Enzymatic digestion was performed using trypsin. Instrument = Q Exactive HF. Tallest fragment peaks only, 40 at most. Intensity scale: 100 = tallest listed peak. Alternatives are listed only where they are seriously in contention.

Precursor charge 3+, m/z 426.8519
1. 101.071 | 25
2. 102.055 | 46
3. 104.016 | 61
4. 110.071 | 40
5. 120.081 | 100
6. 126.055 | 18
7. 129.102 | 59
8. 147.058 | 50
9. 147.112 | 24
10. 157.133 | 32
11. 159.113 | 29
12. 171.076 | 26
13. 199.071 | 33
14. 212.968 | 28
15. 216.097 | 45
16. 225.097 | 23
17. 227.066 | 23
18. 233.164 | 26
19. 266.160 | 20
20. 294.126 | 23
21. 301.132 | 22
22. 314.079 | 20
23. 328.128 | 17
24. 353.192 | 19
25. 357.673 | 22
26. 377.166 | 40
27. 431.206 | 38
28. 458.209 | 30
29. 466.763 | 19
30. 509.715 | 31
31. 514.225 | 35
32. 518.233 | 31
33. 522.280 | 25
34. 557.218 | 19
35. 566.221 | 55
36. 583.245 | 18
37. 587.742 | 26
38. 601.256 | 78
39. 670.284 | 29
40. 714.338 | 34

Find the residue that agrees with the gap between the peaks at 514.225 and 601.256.
The gap is 87.031, which matches serine (S), residue mass 87.032.

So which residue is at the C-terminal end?
D = aspartate.

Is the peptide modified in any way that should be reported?
Yes; propionamide on C3.

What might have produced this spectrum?
NEC[Propionamide]FLSHKDD
Reliability: 99%

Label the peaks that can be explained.
- 102.055: immonium E
- 110.071: immonium H
- 120.081: immonium F
- 216.097: a2
- 225.097: int(SH)
- 227.066: b2-NH3
- 266.160: int(HK)
- 301.132: y5(2+)
- 353.192: int(SHK)
- 357.673: y6(2+)
- 377.166: y3
- 431.206: y7(2+)
- 509.715: y8-NH3(2+)
- 514.225: y4
- 518.233: y8(2+)
- 583.245: y5-H2O
- 601.256: y5
- 714.338: y6

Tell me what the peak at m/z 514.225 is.
m/z 514.225 corresponds to y4, i.e. the last 4 residues (HKDD), charge 1+.

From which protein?
Albumin (ALB, P02769), residues 123 to 132.

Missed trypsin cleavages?
1, located after K8.

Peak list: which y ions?
y3, y4, y5, y6, y7 and y8.